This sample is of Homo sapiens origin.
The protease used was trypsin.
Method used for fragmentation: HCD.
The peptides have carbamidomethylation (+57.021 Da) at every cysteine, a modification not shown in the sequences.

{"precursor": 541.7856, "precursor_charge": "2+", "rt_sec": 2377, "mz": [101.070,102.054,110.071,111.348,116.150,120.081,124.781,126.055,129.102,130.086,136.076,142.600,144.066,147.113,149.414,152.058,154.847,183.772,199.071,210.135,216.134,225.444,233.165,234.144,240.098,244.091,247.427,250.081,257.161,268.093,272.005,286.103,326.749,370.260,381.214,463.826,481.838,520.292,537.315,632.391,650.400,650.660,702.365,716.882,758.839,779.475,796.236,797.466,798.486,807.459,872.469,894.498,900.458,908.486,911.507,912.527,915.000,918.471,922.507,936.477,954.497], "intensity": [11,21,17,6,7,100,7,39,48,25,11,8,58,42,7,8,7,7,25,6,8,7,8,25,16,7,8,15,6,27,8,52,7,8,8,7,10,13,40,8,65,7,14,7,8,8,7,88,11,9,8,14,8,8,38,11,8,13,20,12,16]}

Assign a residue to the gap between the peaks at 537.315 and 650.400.
The step is 113.085; leucine or isoleucine (L/I) has residue mass 113.084 and matches it.

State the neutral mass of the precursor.
1081.557 Da, found by subtracting 1.00728 from the m/z and multiplying the difference by 2.

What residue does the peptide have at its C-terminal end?
Lysine (K)

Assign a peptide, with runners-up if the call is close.
(+42.01)-ENFIRFSK (0.99)

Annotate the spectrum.
147.113 (y1), 234.144 (y2), 381.214 (y3), 537.315 (y4), 650.400 (y5), 797.466 (y6), 911.507 (y7), 286.103 (b2), 702.365 (b5), 129.102 (y1-H2O), 130.086 (y1-NH3), 216.134 (y2-H2O), 520.292 (y4-NH3), 632.391 (y5-H2O), 268.093 (b2-H2O), 144.066 (a1), 102.054 (immonium E), 120.081 (immonium F)

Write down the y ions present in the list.
y1, y2, y3, y4, y5, y6 and y7.

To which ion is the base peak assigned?
m/z 120.081: immonium F, the immonium ion of phenylalanine.

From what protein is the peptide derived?
Neutrophil gelatinase-associated lipocalin (LCN2, P80188), residues 170 to 177.